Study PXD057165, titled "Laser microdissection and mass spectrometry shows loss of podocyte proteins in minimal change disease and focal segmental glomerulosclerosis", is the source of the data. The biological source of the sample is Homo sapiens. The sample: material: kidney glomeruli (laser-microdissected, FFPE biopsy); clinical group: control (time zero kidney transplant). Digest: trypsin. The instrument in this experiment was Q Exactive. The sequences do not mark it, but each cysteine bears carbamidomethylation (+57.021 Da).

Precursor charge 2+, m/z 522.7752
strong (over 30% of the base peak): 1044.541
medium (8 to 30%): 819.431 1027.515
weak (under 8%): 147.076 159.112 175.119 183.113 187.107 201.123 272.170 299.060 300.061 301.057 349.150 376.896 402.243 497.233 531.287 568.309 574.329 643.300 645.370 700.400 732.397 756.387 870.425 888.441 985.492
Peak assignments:
- y1, 175.119
- y3, 402.243
- b4-NH3, 497.233
- y4, 531.287
- b5, 643.300
- b6, 756.387
- b7, 870.425
- y7, 888.441
- precursor, 1044.541
Best hit: RLEDELNR, probability 0.90
PTMs: none
Calculated mass: 1043.5360 Da
Mass error: -0.1 ppm
Share of listed intensity explained: 63%
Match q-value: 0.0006
Source protein: Desmoplakin (DSP, P15924)
Observed mass: 1043.536 Da
Termini: one end was not made by the enzyme
Order not shown by the fragments: L2-D4